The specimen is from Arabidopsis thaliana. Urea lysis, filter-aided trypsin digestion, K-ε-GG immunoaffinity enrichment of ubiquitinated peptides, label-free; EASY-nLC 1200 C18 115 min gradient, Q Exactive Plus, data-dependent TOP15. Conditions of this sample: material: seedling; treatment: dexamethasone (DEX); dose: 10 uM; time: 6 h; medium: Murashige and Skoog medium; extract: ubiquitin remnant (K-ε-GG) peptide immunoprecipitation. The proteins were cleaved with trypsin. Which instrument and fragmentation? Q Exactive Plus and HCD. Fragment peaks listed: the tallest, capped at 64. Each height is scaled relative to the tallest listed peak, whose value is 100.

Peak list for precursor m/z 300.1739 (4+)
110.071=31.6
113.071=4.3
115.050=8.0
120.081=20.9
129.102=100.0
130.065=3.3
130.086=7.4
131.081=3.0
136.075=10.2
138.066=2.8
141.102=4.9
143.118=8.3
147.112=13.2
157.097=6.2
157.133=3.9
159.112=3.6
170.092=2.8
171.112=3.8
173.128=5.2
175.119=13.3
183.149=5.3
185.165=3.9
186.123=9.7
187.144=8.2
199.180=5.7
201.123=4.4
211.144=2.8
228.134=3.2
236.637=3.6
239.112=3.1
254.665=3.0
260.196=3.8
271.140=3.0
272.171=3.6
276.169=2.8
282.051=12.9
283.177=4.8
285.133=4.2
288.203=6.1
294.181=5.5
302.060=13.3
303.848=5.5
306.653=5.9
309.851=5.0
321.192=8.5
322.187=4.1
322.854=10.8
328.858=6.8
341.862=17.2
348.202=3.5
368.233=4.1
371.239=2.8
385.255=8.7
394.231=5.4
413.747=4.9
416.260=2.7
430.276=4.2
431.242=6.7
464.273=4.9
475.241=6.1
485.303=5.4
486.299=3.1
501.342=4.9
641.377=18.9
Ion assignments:
147.11: y1
294.18: y2
431.24: y3
641.38: y5
321.19: y5^2
413.75: y7^2
276.17: y7^3
464.27: y8^2
309.85: y8^3
328.86: y9^3
157.10: b2
271.14: b4
130.09: y1-NH3
129.10: a2
186.12: a3
115.05: internal GG
183.15: internal PL-CO
211.14: internal PL
283.18: internal GKP
285.13: internal HF
348.20: internal PLH
110.07: imm. H
120.08: imm. F
Top candidate: GVGGTGKPLHFK
Assignment confidence: 0.99
Close rivals: nothing close
Molecular formula: C55H88N16O14
Monoisotopic mass: 1196.6666 Da
Mass error: -0.1 ppm
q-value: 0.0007
Source protein: Peptidyl-prolyl cis-trans isomerase CYP18-3 (CYP18-3, P34790)